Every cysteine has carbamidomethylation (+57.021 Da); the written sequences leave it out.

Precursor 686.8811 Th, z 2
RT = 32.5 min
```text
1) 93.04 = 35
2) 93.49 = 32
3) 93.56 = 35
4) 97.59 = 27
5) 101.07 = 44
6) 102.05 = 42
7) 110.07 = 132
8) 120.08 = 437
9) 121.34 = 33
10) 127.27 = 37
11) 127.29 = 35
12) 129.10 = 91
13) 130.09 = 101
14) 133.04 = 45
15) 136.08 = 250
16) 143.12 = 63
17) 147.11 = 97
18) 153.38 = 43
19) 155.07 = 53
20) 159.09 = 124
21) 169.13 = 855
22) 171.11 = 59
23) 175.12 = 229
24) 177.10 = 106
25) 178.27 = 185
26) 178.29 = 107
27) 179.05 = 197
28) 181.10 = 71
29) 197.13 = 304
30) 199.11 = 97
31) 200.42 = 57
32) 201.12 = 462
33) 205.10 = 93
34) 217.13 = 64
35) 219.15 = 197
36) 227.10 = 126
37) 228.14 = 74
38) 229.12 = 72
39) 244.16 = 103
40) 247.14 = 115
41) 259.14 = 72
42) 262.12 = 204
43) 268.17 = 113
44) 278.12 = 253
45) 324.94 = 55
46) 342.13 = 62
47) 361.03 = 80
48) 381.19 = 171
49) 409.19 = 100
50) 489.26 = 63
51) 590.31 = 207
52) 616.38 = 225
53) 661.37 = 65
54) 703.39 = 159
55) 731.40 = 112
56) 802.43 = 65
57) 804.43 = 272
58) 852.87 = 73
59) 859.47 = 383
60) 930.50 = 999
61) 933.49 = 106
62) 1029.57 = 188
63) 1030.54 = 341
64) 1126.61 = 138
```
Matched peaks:
175.12: y1
616.38: y5
731.40: y6
802.43: y7
859.47: y8
930.50: y9
1029.57: y10
1126.61: y11
247.14: b2
219.15: a2
228.14: internal VAG
268.17: internal PVA
101.07: Q immonium
120.08: F immonium
Peptide matches:
1. VFPVAGADVQTLR	0.99
Elemental formula: C62H101N17O18; Theoretical neutral mass: 1371.7510 Da; Error: -2.5 ppm; Explained intensity: 34%; Bonds covered: 8 of 12; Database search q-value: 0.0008; Measured neutral mass: 1371.748 Da; Peptide ends: one end was not made by the enzyme; Order not shown by the fragments: V1-F2, V9-L12

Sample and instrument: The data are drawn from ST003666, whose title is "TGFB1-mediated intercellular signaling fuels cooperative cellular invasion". The sample is from Homo sapiens. The study asks how leader and follower cell subpopulations, isolated from a collectively invading cancer cell population by image-guided selection (SaGA), communicate during cooperative invasion. Conditioned media from the two subpopulations were compared by label-free proteomics to define differences in their secreted proteins. Conditioned media from leader and follower cultures; label-free LC-MS/MS proteomics on Orbitrap Fusion Lumos, searched against human UniProtKB/Swiss-Prot. Conditions of this sample: material: conditioned medium; strain: follower subpopulation. The sample was digested using trypsin. Acquired on Thermo Orbitrap Fusion Lumos Tribrid with HCD.